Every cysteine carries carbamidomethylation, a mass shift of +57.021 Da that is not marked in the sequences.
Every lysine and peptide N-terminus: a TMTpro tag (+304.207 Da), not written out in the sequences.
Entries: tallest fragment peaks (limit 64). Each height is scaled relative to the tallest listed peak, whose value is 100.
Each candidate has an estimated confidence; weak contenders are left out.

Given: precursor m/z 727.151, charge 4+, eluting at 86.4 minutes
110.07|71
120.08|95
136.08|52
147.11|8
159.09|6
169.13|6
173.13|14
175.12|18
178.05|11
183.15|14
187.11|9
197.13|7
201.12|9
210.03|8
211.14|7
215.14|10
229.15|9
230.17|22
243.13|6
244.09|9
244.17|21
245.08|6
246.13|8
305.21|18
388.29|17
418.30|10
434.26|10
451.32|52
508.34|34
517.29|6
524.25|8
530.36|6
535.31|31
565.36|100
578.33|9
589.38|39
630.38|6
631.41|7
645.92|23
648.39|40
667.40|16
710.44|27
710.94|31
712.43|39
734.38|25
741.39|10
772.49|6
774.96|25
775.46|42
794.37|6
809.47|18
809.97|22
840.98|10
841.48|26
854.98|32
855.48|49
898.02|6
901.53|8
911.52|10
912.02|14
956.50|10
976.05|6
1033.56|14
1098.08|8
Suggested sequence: ETIPKLEECIQDEFGGK 99%
Formula: C110[13C]21H212N24[15N]6O40S; Matched intensity: 64%; From protein: Regulator of microtubule dynamics protein 2 (Rmdn2, Q8BSE0); Residues: 98-114; Protein's organism: Mus musculus; Measured neutral mass: 2904.575 Da; Order not shown by the fragments: P4-K5
Explained peaks: 451.32 y1 | 508.34 y2 | 565.36 y3 | 712.43 y4 | 841.48 y5 | 956.50 y6 | 434.26 b1 | 535.31 b2 | 648.39 b3 | 589.38 b5^2 | 645.92 b6^2 | 710.44 b7^2 | 774.96 b8^2 | 854.98 b9^2 | 911.52 b10^2 | 517.29 b2-H2O | 630.38 b3-H2O | 183.15 IP-CO internal | 197.13 TI-H2O internal | 211.14 IP internal | 215.14 TI internal | 243.13 LE internal | 244.09 QD internal | 245.08 DE internal | 530.36 PK internal | 772.49 PKLE internal | 901.53 PKLEE internal | 120.08 immonium F | 305.21 intact tag | 710.94 b7^2+i | 775.46 b8^2+i | 855.48 b9^2+i | 912.02 b10^2+i

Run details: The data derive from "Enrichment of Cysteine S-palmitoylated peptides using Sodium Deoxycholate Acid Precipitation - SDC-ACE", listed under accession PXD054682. The study covers Acyrthosiphon pisum and Mus musculus. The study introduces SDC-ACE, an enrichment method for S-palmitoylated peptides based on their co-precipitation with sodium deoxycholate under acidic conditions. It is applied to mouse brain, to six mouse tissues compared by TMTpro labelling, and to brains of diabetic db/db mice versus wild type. Recorded for this sample: material: tissue membrane protein fraction (pooled TMT mix of six tissues); tmt channels: kidney, heart, brain, liver, brown adipose tissue, white adipose tissue (2 replicates each), tissue mixture; extract: SDC-ACE enriched de-palmitoylated peptides; method: TMTpro labelling, high pH RP fractionation, Orbitrap Exploris 480, HCD; fraction: high pH fraction 05. The proteins had been digested by trypsin. Precursor fragmentation: HCD.